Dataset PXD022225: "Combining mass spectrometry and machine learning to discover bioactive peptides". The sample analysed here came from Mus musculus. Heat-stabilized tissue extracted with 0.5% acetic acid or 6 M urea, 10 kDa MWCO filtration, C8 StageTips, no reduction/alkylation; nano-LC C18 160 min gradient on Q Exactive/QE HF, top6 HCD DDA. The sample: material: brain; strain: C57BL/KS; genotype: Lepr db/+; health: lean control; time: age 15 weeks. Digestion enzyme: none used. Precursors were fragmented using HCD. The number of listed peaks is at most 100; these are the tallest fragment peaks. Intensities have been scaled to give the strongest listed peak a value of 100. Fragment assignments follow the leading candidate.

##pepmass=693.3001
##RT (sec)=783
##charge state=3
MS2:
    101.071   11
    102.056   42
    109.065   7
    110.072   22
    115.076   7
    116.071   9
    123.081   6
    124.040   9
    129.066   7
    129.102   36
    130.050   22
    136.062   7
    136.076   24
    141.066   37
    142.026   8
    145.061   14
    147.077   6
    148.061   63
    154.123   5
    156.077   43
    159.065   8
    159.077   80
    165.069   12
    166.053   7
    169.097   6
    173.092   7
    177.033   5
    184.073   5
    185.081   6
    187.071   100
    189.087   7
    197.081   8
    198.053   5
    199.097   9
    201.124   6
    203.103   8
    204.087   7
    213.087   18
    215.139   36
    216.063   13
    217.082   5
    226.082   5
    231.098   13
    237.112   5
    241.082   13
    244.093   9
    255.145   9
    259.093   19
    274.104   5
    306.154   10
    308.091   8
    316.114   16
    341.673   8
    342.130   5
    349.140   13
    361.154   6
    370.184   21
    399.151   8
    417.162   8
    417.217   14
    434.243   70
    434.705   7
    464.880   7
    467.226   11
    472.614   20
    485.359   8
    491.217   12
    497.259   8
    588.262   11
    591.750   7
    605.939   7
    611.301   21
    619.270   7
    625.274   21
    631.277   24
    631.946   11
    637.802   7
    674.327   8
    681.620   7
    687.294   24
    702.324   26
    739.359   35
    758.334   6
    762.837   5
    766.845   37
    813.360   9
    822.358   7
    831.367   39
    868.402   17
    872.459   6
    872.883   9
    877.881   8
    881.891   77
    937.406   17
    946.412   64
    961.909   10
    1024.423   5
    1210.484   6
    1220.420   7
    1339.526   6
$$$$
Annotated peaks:
- 156.077: y1 +H
- 497.259: y4 +GRQ
- 611.301: y5 +N
- 306.154: y5(2+)
- 341.673: y6(2+) +A
- 739.359: y7 +G
- 370.184: y7(2+)
- 868.402: y8 +E
- 434.705: y8(2+)
- 637.802: y11(2+) +RSY
- 702.324: y12(2+) +E
- 766.845: y13(2+) +E
- 831.367: y14(2+) +E
- 881.891: y15(2+) +T
- 588.262: y15(3+)
- 946.412: y16(2+) +E
- 631.277: y16(3+)
- 187.071: b2 +GE
- 316.114: b3 +E
- 417.162: b4 +T
- 1210.484: b10
- 1339.526: b11 +E
- 961.909: b17(2+)
- 758.334: y13-17(2+)
- 822.358: y14-18(2+)
- 872.883: y15-18(2+)
- 937.406: y16-18(2+)
- 399.151: b4-18
- 159.077: a2
- 687.294: p-18(3+)
- 129.066: internal-GA
- 203.103: internal-ET-28
- 213.087: internal-ET-18
- 231.098: internal-ET
- 241.082: internal-EE-18
- 259.093: internal-EE
- 101.071: Imm-Q
- 102.056: Imm-E
- 110.072: Imm-H
- 136.076: Imm-Y
Top candidate: GEETEEERSYEGANGRQH
Certainty: 99%
Modifications: none | Elemental formula: C82H124N28O36 | Error: +2.5 ppm | Backbone bonds with an ion: 12 of 17 | Protein's organism: Mus musculus | Order not shown by the fragments: G1-E2, R8-Y10, G15-Q17